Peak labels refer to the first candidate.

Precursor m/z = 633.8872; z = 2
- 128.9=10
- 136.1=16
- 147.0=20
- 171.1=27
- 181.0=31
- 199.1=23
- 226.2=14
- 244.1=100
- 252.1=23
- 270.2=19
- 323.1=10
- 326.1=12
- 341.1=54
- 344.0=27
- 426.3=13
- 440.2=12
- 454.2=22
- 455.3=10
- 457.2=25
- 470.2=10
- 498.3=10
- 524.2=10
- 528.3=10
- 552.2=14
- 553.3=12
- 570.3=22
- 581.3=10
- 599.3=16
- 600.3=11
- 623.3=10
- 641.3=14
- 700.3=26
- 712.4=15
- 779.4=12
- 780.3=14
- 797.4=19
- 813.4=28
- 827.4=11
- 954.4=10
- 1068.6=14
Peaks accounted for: 147.0 y1 +K | 244.1 y2 +P | 470.2 y4 +LI | 599.3 y5 +E | 700.3 y6 +T | 813.4 y7 +L | 1068.6 y10 +AAI | 199.1 b2 +PT | 270.2 b3 +A | 341.1 b4 +A | 454.2 b5 +I | 797.4 b8 +LTE | 226.2 y2-H2O | 581.3 y5-H2O | 181.0 b2-H2O | 252.1 b3-H2O | 323.1 b4-H2O | 779.4 b8-H2O | 171.1 a2 | 426.3 a5
Match: PTAAILTELIPK
Match probability: 0.99
Modified residues: none
Cleavages seen: 9 of 11
Species: Trichodesmium erythraeum

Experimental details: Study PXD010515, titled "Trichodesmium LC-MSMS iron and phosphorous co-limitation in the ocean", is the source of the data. The sample was prepared from Trichodesmium erythraeum IMS101. The sample: strain: IMS101. Enzymatic digestion was performed using trypsin. These spectra were measured on Orbitrap Fusion. Expect fragment mass errors of up to 0.5 m/z.